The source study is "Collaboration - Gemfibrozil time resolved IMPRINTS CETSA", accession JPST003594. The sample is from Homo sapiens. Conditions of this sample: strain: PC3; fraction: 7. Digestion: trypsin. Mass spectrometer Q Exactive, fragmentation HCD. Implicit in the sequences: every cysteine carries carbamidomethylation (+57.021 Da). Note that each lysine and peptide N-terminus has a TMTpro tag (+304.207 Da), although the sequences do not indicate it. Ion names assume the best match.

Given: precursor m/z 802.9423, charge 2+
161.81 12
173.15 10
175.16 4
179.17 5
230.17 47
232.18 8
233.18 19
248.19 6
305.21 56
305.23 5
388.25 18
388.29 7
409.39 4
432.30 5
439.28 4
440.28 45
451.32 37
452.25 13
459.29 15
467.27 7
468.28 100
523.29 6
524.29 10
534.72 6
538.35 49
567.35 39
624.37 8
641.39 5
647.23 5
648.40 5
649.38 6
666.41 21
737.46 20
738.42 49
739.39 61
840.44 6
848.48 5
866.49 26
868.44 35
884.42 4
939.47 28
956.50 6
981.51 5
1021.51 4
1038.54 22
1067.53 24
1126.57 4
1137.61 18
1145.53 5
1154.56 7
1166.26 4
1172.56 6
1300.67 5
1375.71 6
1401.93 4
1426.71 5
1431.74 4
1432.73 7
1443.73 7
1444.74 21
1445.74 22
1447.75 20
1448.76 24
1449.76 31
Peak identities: {"tag ion": 305.21, "a1+": 440.28, "y1+": 451.32, "b1+": 468.28, "y2+": 538.35, "b2+": 567.35, "b3+": 624.37, "y3-H2O+": 648.40, "y3-NH3+": 649.38, "y3+": 666.41, "b4+": 739.39, "a5+": 840.44, "y5-H2O+": 848.48, "y5+": 866.49, "b5+": 868.44, "b6+": 939.47, "y6+": 981.51, "y7-NH3+": 1021.51, "y7+": 1038.54, "b7+": 1067.53, "a8+": 1126.57, "y8+": 1137.61, "b8+": 1154.56}
Likeliest peptide: YVGDEAQSK (almost certain, 99%)
PTMs: only the fixed ones
Explained intensity: 56%
Backbone bonds with an ion: 8 of 8
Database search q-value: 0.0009
Measured neutral mass: 1603.870 Da
Termini: one end was not made by the enzyme
Stretches of unproven order: none